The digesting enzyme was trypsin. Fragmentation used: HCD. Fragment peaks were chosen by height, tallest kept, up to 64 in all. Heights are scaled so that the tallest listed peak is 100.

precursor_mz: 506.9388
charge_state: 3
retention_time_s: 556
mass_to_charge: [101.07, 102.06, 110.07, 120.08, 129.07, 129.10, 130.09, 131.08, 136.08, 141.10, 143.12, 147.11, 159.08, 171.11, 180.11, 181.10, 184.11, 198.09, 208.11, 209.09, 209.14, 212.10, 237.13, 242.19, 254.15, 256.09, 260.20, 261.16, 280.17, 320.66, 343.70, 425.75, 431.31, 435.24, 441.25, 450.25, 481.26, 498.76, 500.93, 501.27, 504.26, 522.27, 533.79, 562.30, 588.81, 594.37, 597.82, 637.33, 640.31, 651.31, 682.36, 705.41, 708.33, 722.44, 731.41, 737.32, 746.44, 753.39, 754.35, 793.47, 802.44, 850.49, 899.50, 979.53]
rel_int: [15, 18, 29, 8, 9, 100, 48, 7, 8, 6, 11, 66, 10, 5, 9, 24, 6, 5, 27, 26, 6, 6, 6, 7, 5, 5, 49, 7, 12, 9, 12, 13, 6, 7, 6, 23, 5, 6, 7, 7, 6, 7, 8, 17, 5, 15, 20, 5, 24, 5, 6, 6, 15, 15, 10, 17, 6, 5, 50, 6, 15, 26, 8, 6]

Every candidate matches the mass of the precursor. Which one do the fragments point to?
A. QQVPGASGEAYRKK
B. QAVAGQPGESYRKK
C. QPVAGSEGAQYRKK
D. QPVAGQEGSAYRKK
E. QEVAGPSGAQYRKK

Pick C, QPVAGSEGAQYRKK. Matched b and y ions per candidate: 4 for A, 3 for B, 11 for C, 6 for D and 7 for E.

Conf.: 99%
What each peak is: 129.10 is y1-H2O, 147.11 is y1, 130.09 is y1-NH3, 208.11 is b2-H2O, 850.49 is y7, 209.09 is b2-NH3, 597.82 is y11²⁺, 102.06 is imm. E, 562.30 is y10²⁺, 722.44 is y5, 594.37 is y4, 101.07 is a1, 708.33 is b8-H2O, 425.75 is y7²⁺, 143.12 is int. VA-CO, 129.07 is int. AG, 533.79 is y9²⁺, 136.08 is imm. Y, 435.24 is b5-H2O, 501.27 is precursor-H2O³⁺ iso1, 500.93 is precursor-H2O³⁺, 522.27 is b6-H2O, 793.47 is y6, 705.41 is y5-NH3, 431.31 is y3, 979.53 is y8, 481.26 is y8-H2O²⁺, 651.31 is b7-H2O, 171.11 is int. VA, 588.81 is y11-H2O²⁺
Looks chimeric with: NPAERADLK, 2+, precursor 507.27. Ions: 212.10 is b2, 260.20 is y2, 731.41 is y6, 754.35 is b7, 802.44 is y7, 899.50 is y8